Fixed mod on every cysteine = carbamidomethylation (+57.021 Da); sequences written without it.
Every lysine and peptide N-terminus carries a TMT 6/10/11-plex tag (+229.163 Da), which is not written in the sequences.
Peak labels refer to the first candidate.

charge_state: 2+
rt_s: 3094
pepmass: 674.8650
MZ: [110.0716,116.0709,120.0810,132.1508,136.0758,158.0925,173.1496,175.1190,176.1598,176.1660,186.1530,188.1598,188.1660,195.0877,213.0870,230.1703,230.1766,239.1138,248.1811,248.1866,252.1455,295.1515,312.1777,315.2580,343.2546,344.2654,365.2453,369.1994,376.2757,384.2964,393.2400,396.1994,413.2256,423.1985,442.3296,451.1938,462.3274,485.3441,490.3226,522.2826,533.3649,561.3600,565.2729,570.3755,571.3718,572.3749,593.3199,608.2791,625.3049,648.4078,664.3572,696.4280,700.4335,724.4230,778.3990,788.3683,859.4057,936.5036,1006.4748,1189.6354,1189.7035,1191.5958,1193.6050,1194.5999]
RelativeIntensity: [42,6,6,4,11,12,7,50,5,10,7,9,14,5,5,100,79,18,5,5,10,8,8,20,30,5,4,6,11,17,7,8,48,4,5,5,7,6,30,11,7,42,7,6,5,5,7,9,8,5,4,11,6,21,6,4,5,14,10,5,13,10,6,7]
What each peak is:
175.1190  y1
312.1777  y2
413.2256  y3
625.3049  y5
788.3683  y6
859.4057  y7
1006.4748  y8
343.2546  b1
490.3226  b2
561.3600  b3
724.4230  b4
936.5036  b6
158.0925  y1-NH3
295.1515  y2-NH3
396.1994  y3-NH3
608.2791  y5-NH3
315.2580  a1
462.3274  a2
533.3649  a3
696.4280  a4
213.0870  int PD
239.1138  int TH
451.1938  int PDTH
110.0716  Imm-H
120.0810  Imm-F
136.0758  Imm-Y
230.1703  whole tag
Hits:
  LFAYPDTHR: very high, 99%
Calculated mass: 1347.7138 Da
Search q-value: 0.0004
Order taken from the database: P5-D6

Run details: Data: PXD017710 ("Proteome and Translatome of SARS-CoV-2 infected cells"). Sample: Homo sapiens. Experimental condition: run type: fraction series; material: cells; fraction: 5. Proteins were digested with trypsin. Tandem mass spectra were obtained on Q Exactive HF by means of HCD fragmentation.